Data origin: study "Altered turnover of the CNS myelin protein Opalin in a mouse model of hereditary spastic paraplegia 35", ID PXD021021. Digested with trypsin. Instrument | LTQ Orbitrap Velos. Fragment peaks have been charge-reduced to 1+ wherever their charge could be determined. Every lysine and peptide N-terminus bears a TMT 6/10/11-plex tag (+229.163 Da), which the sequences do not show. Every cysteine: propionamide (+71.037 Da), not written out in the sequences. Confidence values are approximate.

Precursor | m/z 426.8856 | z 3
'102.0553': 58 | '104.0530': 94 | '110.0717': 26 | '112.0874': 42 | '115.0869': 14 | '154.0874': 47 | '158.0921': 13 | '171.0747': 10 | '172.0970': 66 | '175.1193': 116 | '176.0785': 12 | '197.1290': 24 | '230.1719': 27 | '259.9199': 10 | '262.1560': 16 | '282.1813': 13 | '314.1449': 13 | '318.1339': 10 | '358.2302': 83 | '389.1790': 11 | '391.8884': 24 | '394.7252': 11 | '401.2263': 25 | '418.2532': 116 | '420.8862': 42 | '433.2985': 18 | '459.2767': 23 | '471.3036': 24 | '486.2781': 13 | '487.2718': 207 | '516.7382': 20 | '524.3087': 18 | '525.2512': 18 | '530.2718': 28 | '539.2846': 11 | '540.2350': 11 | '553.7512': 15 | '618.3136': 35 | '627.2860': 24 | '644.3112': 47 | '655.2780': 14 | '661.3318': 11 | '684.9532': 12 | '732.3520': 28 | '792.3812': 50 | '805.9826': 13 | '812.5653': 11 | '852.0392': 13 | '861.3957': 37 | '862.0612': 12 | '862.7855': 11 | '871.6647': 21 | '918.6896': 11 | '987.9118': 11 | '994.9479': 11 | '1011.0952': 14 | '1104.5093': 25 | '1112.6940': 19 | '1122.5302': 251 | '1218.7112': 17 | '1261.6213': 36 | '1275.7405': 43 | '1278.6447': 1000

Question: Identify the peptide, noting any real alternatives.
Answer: QEMNESRR [99%]

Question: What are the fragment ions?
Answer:
immonium E: 102.06
immonium M: 104.05
immonium R-NH3: 112.09
y1-NH3: 158.09
y1: 175.12
intact tag: 230.17
b1: 358.23
y3-NH3: 401.23
y3: 418.25
prec-H2O+++: 420.89
a2: 459.28
b2: 487.27
y4-NH3: 530.27
b3: 618.31
y5-NH3: 644.31
y5: 661.33
b4: 732.35
y6: 792.38
b5: 861.40
prec: 1278.64